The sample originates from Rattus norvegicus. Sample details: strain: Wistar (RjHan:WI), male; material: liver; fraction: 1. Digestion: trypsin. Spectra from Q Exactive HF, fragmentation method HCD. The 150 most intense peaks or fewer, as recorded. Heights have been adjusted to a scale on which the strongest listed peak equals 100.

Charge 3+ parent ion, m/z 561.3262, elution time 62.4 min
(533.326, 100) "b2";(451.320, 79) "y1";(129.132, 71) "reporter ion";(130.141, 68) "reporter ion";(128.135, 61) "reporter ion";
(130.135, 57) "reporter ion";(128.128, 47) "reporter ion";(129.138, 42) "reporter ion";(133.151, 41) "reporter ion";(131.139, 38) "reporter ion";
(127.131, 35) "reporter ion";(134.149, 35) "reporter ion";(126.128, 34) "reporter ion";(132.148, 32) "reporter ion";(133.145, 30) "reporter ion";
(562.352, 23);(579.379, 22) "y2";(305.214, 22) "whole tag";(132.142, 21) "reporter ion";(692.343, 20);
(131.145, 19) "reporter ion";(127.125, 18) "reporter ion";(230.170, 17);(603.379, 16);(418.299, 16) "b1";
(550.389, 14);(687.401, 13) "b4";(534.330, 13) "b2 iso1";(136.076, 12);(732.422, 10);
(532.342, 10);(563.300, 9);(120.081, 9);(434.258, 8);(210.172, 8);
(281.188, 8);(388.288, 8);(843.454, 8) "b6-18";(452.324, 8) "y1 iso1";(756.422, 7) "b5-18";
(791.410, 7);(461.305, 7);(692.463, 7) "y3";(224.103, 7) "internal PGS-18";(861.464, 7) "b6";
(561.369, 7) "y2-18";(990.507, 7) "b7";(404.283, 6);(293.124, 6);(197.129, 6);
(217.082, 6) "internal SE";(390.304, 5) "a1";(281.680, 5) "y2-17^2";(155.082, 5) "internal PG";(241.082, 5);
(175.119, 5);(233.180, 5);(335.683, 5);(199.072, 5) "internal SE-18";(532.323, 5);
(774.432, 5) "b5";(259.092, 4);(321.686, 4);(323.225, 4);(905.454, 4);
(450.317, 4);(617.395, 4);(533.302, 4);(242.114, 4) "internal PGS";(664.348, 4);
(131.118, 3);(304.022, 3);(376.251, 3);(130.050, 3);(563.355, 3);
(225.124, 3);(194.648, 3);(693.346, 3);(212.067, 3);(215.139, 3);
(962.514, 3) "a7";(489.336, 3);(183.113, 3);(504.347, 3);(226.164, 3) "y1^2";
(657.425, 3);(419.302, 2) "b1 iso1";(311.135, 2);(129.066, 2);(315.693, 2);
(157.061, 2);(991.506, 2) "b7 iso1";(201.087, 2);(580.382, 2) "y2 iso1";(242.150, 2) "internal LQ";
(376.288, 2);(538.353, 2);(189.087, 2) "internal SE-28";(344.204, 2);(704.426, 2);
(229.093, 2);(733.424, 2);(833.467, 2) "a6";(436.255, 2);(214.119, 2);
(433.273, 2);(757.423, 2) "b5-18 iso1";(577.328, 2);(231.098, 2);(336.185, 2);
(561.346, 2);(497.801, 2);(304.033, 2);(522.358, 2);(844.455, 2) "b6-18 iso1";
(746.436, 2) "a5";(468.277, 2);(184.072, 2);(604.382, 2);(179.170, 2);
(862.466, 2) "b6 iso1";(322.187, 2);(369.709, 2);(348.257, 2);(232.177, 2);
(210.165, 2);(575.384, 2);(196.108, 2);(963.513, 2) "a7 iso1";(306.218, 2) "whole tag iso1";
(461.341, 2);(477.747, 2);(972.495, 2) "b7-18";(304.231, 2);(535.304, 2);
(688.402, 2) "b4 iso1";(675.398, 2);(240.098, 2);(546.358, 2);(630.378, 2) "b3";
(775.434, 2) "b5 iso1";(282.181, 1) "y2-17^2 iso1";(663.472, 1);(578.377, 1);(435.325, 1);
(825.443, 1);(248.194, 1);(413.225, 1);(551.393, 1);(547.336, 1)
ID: [TMTpro]-LDPGSSELQK[TMTpro]
Chance of being right: 99%
Not ruled out: nothing close
Modifications: a TMTpro tag on the N-terminus and a TMTpro tag on K10 | Calculated mass: 1680.9543 Da | Intensity explained: 73% | Cleavages seen: 9 of 9 | Source protein: Fatty acid synthase (Fasn, P12785) | Residues: 1479-1488 | Neutral mass: 1680.957 Da